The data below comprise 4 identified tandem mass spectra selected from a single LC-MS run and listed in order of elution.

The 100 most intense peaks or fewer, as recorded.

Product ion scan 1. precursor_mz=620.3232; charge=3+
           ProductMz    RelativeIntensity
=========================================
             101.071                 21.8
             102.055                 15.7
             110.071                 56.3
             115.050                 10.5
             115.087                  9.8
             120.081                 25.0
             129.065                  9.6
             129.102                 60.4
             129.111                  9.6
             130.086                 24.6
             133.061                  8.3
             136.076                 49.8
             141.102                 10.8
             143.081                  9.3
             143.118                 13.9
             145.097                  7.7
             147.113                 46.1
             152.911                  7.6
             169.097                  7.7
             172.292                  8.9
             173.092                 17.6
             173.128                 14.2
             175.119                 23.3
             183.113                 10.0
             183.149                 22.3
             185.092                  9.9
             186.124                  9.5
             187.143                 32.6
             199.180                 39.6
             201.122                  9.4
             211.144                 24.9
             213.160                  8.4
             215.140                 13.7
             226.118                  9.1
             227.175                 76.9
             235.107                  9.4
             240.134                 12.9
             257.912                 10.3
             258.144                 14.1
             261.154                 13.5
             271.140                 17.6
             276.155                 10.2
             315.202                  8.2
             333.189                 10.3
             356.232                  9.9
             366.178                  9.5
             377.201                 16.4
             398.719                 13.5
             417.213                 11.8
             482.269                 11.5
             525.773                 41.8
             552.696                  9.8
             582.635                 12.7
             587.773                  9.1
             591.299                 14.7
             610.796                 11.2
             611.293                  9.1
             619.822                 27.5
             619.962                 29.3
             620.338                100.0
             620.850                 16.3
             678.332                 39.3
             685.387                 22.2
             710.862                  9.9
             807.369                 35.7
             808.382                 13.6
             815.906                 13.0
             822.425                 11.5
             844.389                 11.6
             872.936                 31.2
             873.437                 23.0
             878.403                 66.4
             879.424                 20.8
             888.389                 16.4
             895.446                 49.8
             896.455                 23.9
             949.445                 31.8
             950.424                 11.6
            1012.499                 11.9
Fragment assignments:
147.113 → y1
276.155 → y2
377.201 → y3
591.299 → y5
678.332 → y6
807.369 → y7
878.403 → y8
949.445 → y9
872.936 → y15++
211.144 → b2
129.102 → y1-H2O
130.086 → y1-NH3
258.144 → y2-H2O
815.906 → y14-NH3++
482.269 → b8-NH3++
183.149 → a2
271.140 → internal QAA
101.071 → imm(Q)
102.055 → imm(E)
873.437 → y15++ 13C
Leading candidate: IPLSK[+114.0429]QQAAESDVTEK at M+1 (0.99)
Theoretical neutral mass: 1856.9480 Da
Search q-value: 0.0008

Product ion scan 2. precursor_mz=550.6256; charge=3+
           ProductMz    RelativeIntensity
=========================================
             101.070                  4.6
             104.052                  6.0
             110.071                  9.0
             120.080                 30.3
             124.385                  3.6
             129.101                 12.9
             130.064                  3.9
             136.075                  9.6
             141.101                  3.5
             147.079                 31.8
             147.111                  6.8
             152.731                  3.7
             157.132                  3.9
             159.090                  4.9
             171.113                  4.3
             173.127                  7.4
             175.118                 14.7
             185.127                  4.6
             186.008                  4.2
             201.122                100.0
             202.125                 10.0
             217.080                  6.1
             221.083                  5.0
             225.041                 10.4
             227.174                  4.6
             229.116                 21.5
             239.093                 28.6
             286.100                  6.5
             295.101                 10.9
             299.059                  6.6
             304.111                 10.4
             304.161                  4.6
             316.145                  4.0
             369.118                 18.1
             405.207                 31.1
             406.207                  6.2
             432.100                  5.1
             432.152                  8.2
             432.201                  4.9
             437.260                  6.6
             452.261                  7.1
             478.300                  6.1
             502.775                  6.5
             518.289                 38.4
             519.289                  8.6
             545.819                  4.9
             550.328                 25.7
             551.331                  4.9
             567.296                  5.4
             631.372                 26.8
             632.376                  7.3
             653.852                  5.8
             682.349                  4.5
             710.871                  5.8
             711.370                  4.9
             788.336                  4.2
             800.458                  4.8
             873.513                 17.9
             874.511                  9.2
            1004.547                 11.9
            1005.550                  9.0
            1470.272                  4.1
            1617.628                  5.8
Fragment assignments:
175.118 → y1
304.161 → y2
405.207 → y3
518.289 → y4
631.372 → y5
873.513 → y6
437.260 → y6++
1004.547 → y7
502.775 → y7++
710.871 → y11++
229.116 → b2
201.122 → a2
217.080 → internal TD
227.174 → internal IL
286.100 → internal TDS-H2O
304.111 → internal TDS
104.052 → imm(M)
202.125 → a2 13C
406.207 → y3 13C
519.289 → y4 13C
632.376 → y5 13C
711.370 → y11++ 13C
874.511 → y6 13C
1005.550 → y7 13C
Leading candidate: DLTDSLMK[+114.0429]ILTER at M+1 (0.99)
Theoretical neutral mass: 1647.8502 Da
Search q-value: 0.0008
Protein: Actin-7 (ACT7, P53492)

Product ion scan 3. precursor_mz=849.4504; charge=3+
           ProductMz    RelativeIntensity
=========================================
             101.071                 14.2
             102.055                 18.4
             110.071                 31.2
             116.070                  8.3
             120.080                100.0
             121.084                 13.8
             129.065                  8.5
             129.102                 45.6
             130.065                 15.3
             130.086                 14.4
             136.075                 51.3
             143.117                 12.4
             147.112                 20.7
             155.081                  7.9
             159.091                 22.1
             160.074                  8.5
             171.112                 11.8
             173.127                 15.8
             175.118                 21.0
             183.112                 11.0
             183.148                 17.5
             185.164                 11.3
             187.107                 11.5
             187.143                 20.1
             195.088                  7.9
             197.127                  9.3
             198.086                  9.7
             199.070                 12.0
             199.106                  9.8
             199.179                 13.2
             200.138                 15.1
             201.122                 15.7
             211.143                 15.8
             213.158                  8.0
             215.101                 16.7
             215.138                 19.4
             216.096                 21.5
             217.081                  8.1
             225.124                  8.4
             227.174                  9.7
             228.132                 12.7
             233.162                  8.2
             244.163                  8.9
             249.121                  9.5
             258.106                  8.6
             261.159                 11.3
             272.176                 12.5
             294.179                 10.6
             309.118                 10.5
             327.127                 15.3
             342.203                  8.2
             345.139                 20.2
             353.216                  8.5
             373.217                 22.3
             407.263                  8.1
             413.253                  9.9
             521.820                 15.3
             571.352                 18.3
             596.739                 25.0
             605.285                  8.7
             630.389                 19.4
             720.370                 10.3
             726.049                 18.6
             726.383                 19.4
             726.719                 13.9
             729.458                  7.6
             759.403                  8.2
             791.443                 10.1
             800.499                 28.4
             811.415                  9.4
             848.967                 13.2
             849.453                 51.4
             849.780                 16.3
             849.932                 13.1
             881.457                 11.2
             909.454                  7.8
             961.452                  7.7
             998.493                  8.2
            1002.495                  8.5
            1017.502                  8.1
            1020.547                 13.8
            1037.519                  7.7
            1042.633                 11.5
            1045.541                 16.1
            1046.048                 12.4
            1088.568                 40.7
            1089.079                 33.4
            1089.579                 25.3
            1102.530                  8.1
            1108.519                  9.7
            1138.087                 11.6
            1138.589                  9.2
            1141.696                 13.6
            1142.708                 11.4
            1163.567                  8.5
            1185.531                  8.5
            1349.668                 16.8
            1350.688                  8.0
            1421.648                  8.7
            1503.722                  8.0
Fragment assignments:
175.118 → y1
630.389 → y6
729.458 → y7
800.499 → y8
1042.633 → y9
521.820 → y9++
1141.696 → y10
571.352 → y10++
596.739 → b10++
413.253 → y4-NH3
101.071 → imm(Q)
102.055 → imm(E)
1142.708 → y10 13C
Leading candidate: DNM[+15.9949]TKEEAEQLVVK[+114.0429]AVSLAIAR at M+1 (0.90)
Theoretical neutral mass: 2544.3218 Da
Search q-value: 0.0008

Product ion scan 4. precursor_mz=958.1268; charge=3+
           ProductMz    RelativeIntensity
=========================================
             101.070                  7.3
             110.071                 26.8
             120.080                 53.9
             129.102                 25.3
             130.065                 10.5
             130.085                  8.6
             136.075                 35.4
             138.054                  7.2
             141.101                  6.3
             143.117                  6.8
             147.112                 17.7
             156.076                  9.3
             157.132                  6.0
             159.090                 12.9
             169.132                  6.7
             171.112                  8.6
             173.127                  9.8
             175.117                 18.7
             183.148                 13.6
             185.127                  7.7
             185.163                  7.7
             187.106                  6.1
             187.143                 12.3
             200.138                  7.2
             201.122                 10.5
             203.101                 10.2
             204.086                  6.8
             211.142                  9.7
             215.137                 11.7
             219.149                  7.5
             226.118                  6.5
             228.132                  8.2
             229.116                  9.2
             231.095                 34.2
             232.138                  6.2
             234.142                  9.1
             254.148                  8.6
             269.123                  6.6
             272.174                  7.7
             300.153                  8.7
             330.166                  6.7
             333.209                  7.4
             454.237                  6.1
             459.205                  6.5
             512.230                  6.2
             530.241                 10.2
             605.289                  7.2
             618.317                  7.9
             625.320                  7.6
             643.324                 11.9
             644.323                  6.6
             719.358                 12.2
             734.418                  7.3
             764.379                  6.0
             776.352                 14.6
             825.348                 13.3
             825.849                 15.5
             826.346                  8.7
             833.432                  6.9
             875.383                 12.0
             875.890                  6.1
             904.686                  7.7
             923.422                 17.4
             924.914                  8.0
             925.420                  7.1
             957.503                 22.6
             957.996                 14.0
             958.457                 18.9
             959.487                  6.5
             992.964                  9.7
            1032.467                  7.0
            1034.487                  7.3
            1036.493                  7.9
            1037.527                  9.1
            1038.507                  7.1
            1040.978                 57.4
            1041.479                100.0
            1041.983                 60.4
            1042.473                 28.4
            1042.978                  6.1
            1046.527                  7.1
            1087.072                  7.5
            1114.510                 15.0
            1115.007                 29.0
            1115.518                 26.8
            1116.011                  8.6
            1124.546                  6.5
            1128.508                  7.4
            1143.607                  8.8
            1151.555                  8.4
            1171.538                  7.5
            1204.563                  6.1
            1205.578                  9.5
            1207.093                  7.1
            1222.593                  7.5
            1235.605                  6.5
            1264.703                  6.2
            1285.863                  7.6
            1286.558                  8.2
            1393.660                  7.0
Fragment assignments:
147.112 → y1
234.142 → y2
333.209 → y3
1393.660 → y12
1040.978 → y18++
1114.510 → y19++
231.095 → b2
330.166 → b3
459.205 → b4
530.241 → b5
643.324 → b6
129.102 → y1-H2O
130.085 → y1-NH3
1032.467 → y18-NH3++
512.230 → b5-H2O
625.320 → b6-H2O
203.101 → a2
300.153 → internal VEA
101.070 → imm(Q)
110.071 → imm(H)
120.080 → imm(F)
136.075 → imm(Y)
159.090 → imm(W)
644.323 → b6 13C
1041.479 → y18++ 13C
1041.983 → y18++ 13C2
1115.007 → y19++ 13C
1115.518 → y19++ 13C2
1116.011 → y19++ 13C3
Leading candidate: TEVEALFPPGSWYHMFDMTQAVVSK at M+2 (0.90)
Theoretical neutral mass: 2869.3455 Da
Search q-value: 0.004

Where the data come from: The sample comes from Arabidopsis thaliana. Arabidopsis seedlings carrying inducible VND7-VP16-GR, vector control, and seiv6 or seiv9 suppressor mutants were treated with dexamethasone or DMSO for 6 h. Ubiquitinated peptides were enriched and profiled to see how VND7 induction changes ubiquitination and how seiv mutations disturb it. Urea lysis, filter-aided trypsin digestion, K-ε-GG immunoaffinity enrichment of ubiquitinated peptides, label-free; EASY-nLC 1200 C18 115 min gradient, Q Exactive Plus, data-dependent TOP15. The sample: material: seedling; treatment: dexamethasone (DEX); dose: 10 uM; time: 6 h; medium: Murashige and Skoog medium; extract: ubiquitin remnant (K-ε-GG) peptide immunoprecipitation. The enzyme used for digestion was trypsin. The instrument in this experiment was Q Exactive Plus; ions were fragmented by HCD.